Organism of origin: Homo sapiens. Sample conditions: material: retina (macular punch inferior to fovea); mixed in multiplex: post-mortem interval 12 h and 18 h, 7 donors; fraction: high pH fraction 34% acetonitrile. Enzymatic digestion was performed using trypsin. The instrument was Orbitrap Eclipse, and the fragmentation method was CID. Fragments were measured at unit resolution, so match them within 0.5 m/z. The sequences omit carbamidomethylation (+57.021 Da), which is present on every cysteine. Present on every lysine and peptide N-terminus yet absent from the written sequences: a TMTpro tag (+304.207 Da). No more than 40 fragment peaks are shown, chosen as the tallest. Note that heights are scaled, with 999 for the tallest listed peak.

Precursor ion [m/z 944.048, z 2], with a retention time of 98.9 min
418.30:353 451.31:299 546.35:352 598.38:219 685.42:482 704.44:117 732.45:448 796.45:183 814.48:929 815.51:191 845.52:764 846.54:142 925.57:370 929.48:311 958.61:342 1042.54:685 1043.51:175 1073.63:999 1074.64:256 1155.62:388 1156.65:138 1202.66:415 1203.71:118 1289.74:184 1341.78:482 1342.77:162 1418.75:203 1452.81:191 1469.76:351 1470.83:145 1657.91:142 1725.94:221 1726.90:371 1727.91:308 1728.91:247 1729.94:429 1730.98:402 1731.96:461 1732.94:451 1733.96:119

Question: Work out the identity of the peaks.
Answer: 451.31 y1 +K; 598.38 y2 +F; 685.42 y3 +S; 814.48 y4 +E; 929.48 y5 +D; 1042.54 y6 +L; 1155.62 y7 +L; 1341.78 y8 +W; 1469.76 y9 +Q; 418.30 b1 +L; 546.35 b2 +Q; 732.45 b3 +W; 845.52 b4 +L; 958.61 b5 +L; 1073.63 b6 +D; 1202.66 b7 +E; 1289.74 b8 +S; 796.45 y4-H2O; 1452.81 y9-NH3; 1418.75 b9-H2O; 704.44 a3; 815.51 y4 isotope; 846.54 b4 isotope; 1043.51 y6 isotope; 1074.64 b6 isotope; 1156.65 y7 isotope; 1203.71 b7 isotope; 1342.77 y8 isotope; 1470.83 y9 isotope

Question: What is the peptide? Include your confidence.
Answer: LQWLLDESFK (very high)

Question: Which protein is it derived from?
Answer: Endoplasmic reticulum aminopeptidase 1 (ERAP1, Q9NZ08), residues 814 to 823.

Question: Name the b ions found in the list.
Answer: b1, b2, b3, b4, b5, b6, b7 and b8.